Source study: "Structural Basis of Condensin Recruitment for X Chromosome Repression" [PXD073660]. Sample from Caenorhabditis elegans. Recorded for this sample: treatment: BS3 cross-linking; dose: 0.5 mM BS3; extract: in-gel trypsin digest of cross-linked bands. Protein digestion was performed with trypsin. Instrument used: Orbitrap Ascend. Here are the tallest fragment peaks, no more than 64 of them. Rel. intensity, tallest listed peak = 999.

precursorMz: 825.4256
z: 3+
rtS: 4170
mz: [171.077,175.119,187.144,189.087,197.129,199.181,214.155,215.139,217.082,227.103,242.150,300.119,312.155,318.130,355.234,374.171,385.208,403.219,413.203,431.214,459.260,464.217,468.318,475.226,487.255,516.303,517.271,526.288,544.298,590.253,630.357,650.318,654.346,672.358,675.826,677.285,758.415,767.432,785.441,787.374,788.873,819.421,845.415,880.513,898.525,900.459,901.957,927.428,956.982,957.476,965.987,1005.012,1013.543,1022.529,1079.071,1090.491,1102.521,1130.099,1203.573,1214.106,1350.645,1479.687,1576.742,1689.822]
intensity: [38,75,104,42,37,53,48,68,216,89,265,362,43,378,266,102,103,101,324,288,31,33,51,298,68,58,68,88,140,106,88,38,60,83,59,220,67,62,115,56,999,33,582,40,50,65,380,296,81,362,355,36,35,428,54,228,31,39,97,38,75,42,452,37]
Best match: TDTIIQLLPEFLYHLSN[Deamidated]GNER
Est. probability: 99%
Mods: deamidation on N17
Chemical formula: C111H172N28O36
Calculated mass: 2473.2489 Da
Intensity explained: 92%
Bonds covered: 16 of 20
Protein match: Condensin complex subunit 1 (dpy-28, Q9U2M1)
Position in protein: 1268-1288
Species: Caenorhabditis elegans
Ion assignments:
* 788.873 = y13++
* 845.415 = y14++
* 1576.742 = y13
* 1022.529 = y17++
* 901.957 = y15++
* 318.130 = b3
* 957.476 = y16-NH3++
* 300.119 = b3-H2O
* 965.987 = y16++
* 413.203 = b4-H2O
* 475.226 = y4
* 927.428 = y8
* 431.214 = b4
* 355.234 = IIQ internal
* 242.150 = IQ internal
* 1090.491 = y9
* 677.285 = y6
* 217.082 = b2
* 544.298 = b5
* 785.441 = b7
* 590.253 = y5
* 187.144 = TI-CO internal
* 374.171 = PEF internal
* 403.219 = a4
* 1203.573 = y10
* 227.103 = PE internal
* 526.288 = b5-H2O
* 672.358 = b6
* 956.982 = y16-H2O++
* 175.119 = y1
* 1350.645 = y11
* 215.139 = TI internal
* 487.255 = LPEF internal
* 767.432 = b7-H2O
* 654.346 = b6-H2O
* 675.826 = y11++
* 516.303 = a5
* 787.374 = PEFLYH internal
* 1079.071 = y18++
* 468.318 = IIQL internal
* 898.525 = b8
* 214.155 = IQ-CO internal
* 1479.687 = y12
* 189.087 = a2
* 880.513 = b8-H2O
* 650.318 = PEFLY internal
* 197.129 = TI-H2O internal
* 1689.822 = y14
* 819.421 = prec-H2O+++
* 464.217 = y8++